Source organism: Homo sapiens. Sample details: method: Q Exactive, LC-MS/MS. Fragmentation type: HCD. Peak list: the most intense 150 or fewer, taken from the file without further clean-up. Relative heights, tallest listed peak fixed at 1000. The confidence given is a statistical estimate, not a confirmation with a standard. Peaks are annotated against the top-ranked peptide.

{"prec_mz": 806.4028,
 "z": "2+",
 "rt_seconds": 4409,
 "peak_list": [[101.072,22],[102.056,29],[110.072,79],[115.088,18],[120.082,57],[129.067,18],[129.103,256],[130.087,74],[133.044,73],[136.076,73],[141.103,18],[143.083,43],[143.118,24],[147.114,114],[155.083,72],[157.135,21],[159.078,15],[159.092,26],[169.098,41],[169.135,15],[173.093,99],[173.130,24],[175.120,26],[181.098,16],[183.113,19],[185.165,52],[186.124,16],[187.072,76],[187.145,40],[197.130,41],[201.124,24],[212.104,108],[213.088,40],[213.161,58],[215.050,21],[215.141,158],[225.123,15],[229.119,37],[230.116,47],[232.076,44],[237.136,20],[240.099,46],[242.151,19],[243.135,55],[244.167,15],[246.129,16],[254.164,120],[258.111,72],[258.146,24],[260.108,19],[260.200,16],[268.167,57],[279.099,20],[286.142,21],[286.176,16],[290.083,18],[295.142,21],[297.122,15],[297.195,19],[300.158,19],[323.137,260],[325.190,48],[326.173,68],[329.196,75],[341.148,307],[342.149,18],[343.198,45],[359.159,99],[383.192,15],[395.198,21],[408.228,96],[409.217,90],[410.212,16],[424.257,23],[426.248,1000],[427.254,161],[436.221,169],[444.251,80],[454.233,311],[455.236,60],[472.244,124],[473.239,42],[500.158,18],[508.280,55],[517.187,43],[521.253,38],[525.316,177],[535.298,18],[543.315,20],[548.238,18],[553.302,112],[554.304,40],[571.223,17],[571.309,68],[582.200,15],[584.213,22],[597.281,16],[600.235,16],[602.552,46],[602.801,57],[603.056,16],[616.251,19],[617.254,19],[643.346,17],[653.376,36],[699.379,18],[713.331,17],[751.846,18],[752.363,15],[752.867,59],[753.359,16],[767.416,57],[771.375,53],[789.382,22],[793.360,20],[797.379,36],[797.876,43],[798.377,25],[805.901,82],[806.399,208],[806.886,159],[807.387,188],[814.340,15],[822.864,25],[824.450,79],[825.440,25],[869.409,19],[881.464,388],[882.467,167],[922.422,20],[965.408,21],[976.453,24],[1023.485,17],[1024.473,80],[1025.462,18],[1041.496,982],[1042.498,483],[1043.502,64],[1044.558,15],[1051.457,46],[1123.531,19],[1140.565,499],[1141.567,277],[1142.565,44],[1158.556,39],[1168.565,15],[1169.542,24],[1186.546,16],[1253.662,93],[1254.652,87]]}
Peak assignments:
173.093: y2
329.196: y3
426.248: y4
525.316: y5
653.376: y6
767.416: y7
824.450: y8
881.464: y9
1041.496: y10
521.253: y10^2+
1140.565: y11
1253.662: y12
187.072: b2
258.111: b3
359.159: b4
472.244: b5
571.309: b6
1186.546: b12
155.083: y2-18
409.217: y4-17
1024.473: y10-17
1123.531: y11-17
240.099: b3-18
341.148: b4-18
454.233: b5-18
553.302: b6-18
713.331: b7-18
1168.565: b12-18
1169.542: b12-17
102.056: a1
159.078: a2
230.116: a3
444.251: a5
543.315: a6
806.399: p^2+
129.067: GA internal
169.135: VP-28 internal
185.165: LV-28 internal
187.145: TL-28 internal
197.130: VP internal
213.161: LV internal
215.141: TL internal
254.164: PR internal
260.108: VC[Carbamidomethyl] internal
268.167: ATL-18 internal
286.176: ATL internal
325.190: QVP internal
343.198: GATL internal
101.072: Imm-Q
133.044: Imm-C(cam)
342.149: b4-18 13C
427.254: y4 13C
455.236: b5-18 13C
554.304: b6-18 13C
882.467: y9 13C
1042.498: y10 13C
1043.502: y10 13C2
1141.567: y11 13C
1142.565: y11 13C2
Hits:
1. EGATLVC[Carbamidomethyl]GGNQVPRPG, 0.99
Formula: C66H110N22O23S
Precursor mass error: +4.7 ppm
Share of listed intensity explained: 67%
Bond coverage: 13 of 15
From protein: Cytosolic 10-formyltetrahydrofolate dehydrogenase (ALDH1L1, O75891)
Position in protein: 768-783
Protein's organism: Homo sapiens
Neutral mass: 1610.791 Da
Residues the ladder does not order: E1-G2, P15-G16